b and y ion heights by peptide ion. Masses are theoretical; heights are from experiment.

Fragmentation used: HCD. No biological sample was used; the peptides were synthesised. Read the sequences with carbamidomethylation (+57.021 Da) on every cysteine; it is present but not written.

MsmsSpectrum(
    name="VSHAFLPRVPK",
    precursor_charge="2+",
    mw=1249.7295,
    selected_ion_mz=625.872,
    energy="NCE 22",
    mz=[147.113,244.166,324.167,395.204,504.293,532.822,542.272,576.338,596.388,655.356,709.472,856.540,927.577,1007.578],
    height=[0.068,0.178,0.216,0.413,0.050,1.000,0.184,0.183,0.523,0.419,0.206,0.437,0.306,0.152],
    label=["y_1","y_2","b_3","b_4","b_9^2+","y_9^2+","b_5","y_10^2+","y_5","b_6","y_6","y_7","y_8","b_9"]
)

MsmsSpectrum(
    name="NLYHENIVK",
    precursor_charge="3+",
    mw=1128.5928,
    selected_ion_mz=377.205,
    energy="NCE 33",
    mz=[147.113,180.136,228.134,246.181,329.153,359.265,370.208,391.198,451.740,473.308,492.251,602.351,657.299,739.410],
    height=[1.000,0.038,0.096,0.630,0.141,0.081,0.670,0.011,0.331,0.088,0.008,0.253,0.246,0.113],
    label=["y_1","y_3^2+","b_2","y_2","b_5^2+","y_3","y_6^2+","b_3","y_7^2+","y_4","b_8^2+","y_5","b_5","y_6"]
)

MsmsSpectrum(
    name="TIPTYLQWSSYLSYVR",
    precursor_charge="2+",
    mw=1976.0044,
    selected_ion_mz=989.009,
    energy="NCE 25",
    mz=[175.119,215.139,274.187,437.251,524.283,576.303,637.367,689.387,782.893,800.430,817.445,881.944,887.462,974.494,1160.573,1288.632,1401.716,1564.779,1665.827,1762.880],
    height=[0.015,0.024,0.010,0.016,0.035,0.006,0.022,0.012,0.012,0.017,0.005,1.000,0.043,0.089,0.116,0.099,0.072,0.023,0.007,0.051],
    label=["y_1","b_2","y_2","y_3","y_4","b_5","y_5","b_6","y_12^2+","y_6","b_7","y_14^2+","y_7","y_8","y_9","y_10","y_11","y_12","y_13","y_14"]
)

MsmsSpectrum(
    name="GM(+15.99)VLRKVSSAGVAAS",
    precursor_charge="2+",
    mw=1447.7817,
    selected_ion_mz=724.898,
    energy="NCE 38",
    mz=[106.050,177.087,205.064,248.124,304.133,400.744,444.260,551.805,573.318,601.340,622.870,636.858,701.413,800.481,887.513,974.545,1045.582,1102.604,1201.672,1244.732],
    height=[0.181,0.313,1.000,0.122,0.519,0.122,0.104,0.257,0.334,0.103,0.158,0.108,0.141,0.385,0.114,0.072,0.128,0.342,0.091,0.105],
    label=["y_1","y_2","b_2","y_3","b_3","b_7^2+","b_8^2+","b_11^2+","b_5","b_12^2+","y_13^2+","b_13^2+","b_6","b_7","b_8","b_9","b_10","b_11","b_12","y_13"]
)